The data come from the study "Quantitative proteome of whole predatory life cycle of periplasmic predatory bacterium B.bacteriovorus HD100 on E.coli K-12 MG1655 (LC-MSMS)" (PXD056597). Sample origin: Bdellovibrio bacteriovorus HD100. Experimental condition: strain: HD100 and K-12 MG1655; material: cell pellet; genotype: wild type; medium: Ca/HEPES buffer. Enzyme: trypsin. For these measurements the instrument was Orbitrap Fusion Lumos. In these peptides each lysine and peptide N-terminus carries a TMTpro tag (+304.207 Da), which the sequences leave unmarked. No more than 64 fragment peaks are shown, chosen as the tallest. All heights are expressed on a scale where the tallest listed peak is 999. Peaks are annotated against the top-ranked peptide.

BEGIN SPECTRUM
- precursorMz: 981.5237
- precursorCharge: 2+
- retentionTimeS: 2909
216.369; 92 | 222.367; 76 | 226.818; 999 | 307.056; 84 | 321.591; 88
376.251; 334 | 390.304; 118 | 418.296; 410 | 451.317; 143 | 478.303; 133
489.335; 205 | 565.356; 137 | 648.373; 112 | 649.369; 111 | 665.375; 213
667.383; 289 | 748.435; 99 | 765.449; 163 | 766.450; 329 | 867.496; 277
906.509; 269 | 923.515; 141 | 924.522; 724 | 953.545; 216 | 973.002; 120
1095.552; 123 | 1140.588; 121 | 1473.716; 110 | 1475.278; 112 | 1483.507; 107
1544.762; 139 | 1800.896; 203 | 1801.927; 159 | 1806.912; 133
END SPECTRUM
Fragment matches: y1 +K = 451.32, y2 +N = 565.36, y5 +TQE = 923.52, y7 +DG = 1095.55, y10 +QSY = 1473.72, y11 +A = 1544.76, b1 +L = 418.30, b2 +A = 489.34, b5 +QSY = 867.50, b8 +DGT = 1140.59, a1 = 390.30, prec-NH3++ = 973.00
Ranked matches:
1. LAQSYDGTQENK 99%
Mods: only the fixed ones | Theoretical neutral mass: 1961.0351 Da | Precursor error: -1.2 ppm | Share of listed intensity explained: 29% | Bonds covered: 7 of 11 | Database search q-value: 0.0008 | Measured neutral mass: 1961.033 Da